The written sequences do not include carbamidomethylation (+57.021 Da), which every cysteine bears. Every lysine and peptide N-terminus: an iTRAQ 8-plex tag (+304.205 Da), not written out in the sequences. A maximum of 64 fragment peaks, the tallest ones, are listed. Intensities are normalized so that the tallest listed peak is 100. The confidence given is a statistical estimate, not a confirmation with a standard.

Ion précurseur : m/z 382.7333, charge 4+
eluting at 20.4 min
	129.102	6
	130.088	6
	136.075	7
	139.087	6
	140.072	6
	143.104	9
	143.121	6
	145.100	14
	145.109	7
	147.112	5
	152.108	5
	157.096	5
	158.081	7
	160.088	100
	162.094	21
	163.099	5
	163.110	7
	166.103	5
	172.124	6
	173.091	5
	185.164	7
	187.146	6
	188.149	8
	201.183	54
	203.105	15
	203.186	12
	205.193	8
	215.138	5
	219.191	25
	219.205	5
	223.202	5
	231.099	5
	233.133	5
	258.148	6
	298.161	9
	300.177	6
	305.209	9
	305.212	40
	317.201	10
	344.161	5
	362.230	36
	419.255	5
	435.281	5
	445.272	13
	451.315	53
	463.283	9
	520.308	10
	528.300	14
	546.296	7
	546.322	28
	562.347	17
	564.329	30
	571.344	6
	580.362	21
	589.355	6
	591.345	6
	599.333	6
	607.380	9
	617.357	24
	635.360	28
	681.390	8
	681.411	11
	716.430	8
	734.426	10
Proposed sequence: GTTAVLTEK - high, 99%
Formula: C53[13C]14H118N16[15N]2O21; Theoretical neutral mass: 1526.9129 Da; Mass error: -5.8 ppm; Share of listed intensity explained: 39%; Bonds covered: 8 of 8; Taxon: Mus musculus
Assigned peaks:
	129.102	6 = n/a
	130.088	6 = n/a
	136.075	7 = n/a
	139.087	6 = n/a
	140.072	6 = n/a
	143.104	9 = n/a
	143.121	6 = n/a
	145.100	14 = n/a
	145.109	7 = n/a
	147.112	5 = n/a
	152.108	5 = n/a
	157.096	5 = n/a
	158.081	7 = n/a
	160.088	100 = n/a
	162.094	21 = n/a
	163.099	5 = n/a
	163.110	7 = n/a
	166.103	5 = n/a
	172.124	6 = n/a
	173.091	5 = n/a
	185.164	7 = n/a
	187.146	6 = n/a
	188.149	8 = n/a
	201.183	54 = n/a
	203.105	15 = n/a
	203.186	12 = n/a
	205.193	8 = n/a
	215.138	5 = n/a
	219.191	25 = n/a
	219.205	5 = n/a
	223.202	5 = n/a
	231.099	5 = n/a
	233.133	5 = n/a
	258.148	6 = n/a
	298.161	9 = n/a
	300.177	6 = n/a
	305.209	9 = n/a
	305.212	40 = intact tag
	317.201	10 = n/a
	344.161	5 = n/a
	362.230	36 = b1
	419.255	5 = n/a
	435.281	5 = a2
	445.272	13 = b2-H2O
	451.315	53 = y1
	463.283	9 = b2
	520.308	10 = n/a
	528.300	14 = n/a
	546.296	7 = n/a
	546.322	28 = b3-H2O
	562.347	17 = y2-H2O
	564.329	30 = b3
	571.344	6 = n/a
	580.362	21 = y2
	589.355	6 = n/a
	591.345	6 = n/a
	599.333	6 = n/a
	607.380	9 = n/a
	617.357	24 = b4-H2O
	635.360	28 = b4
	681.390	8 = n/a
	681.411	11 = y3
	716.430	8 = b5-H2O
	734.426	10 = b5

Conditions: Organism of origin: Mus musculus. The proteins were cleaved with trypsin. The instrument used was TripleTOF 5600.